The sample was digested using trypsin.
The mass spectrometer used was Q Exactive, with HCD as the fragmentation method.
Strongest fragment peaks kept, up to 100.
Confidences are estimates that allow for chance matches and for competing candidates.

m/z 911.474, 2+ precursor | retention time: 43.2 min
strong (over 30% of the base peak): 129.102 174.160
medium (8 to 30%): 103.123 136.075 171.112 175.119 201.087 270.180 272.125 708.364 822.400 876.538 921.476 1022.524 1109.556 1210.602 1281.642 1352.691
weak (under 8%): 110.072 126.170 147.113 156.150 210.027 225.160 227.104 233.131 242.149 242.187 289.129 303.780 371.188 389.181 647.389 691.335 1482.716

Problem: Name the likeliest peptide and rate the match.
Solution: VGLAEAATSTVNPTTAYR
How sure: 99%

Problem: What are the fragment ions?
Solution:
129.102	a2
136.075	immonium Y
171.112	internal GL
175.119	y1
201.087	internal AE
242.149	internal GLA
242.187	a3
270.180	b3
272.125	internal AEA
691.335	y6-NH3
708.364	y6
921.476	y8
1022.524	y9
1109.556	y10
1210.602	y11
1281.642	y12

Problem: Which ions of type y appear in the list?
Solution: y1, y6, y8, y9, y10, y11 and y12.